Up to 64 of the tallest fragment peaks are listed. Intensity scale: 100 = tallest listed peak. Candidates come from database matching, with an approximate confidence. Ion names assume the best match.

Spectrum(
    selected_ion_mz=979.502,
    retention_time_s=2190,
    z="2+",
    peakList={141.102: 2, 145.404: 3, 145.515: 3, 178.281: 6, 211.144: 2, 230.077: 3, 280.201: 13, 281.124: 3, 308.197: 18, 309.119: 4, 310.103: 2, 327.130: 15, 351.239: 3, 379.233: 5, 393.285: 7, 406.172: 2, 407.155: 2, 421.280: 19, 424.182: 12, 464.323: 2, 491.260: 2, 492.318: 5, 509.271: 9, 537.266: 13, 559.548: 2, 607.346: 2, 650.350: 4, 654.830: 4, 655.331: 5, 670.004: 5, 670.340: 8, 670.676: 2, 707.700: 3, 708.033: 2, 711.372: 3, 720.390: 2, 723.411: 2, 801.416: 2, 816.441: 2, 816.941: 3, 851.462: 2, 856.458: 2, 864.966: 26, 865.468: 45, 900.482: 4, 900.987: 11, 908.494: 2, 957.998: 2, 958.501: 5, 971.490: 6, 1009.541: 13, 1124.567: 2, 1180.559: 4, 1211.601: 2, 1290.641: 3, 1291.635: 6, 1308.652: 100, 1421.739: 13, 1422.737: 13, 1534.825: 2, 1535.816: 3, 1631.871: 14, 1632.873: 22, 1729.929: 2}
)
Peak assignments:
ion	m/z
y6	723.411
y8	908.494
y9	1009.541
y10	1124.567
y11	1211.601
y12	1308.652
y12²⁺	654.830
y13	1421.739
y13²⁺	711.372
y14	1534.825
y15	1631.871
y15²⁺	816.441
y16²⁺	864.966
y17²⁺	900.482
b2	230.077
b3	327.130
b4	424.182
b5	537.266
b6	650.350
y12-H2O	1290.641
y12-NH3	1291.635
y16-NH3²⁺	856.458
b3-H2O	309.119
b4-H2O	406.172
a5	509.271
internal-PL	211.144
internal-PPL	308.197
internal-APPL	379.233
internal-PPLL	421.280
y12²⁺ M+1	655.331
y16²⁺ M+1	865.468
y13 M+1	1422.737
y14 M+1	1535.816
y15 M+1	1632.873
Assignment: [+43.0058]-DAPPLLPSDTGQGYRTVK (high)
Modified residues: carbamylation on the N-terminus
Formula: C85H136N24O29
Monoisotopic mass: 1956.9905 Da
Explained intensity: 77%
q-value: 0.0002
Neutral mass: 1956.989 Da
Order not shown by the fragments: G11-Q12, G13-K18

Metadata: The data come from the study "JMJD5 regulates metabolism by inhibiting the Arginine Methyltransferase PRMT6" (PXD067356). Organisms in this study: Homo sapiens and Mus musculus. Experimental condition: genotype: JMJD5 wild type. Enzyme: trypsin. MS/MS on Orbitrap Fusion Lumos, fragmentation by HCD.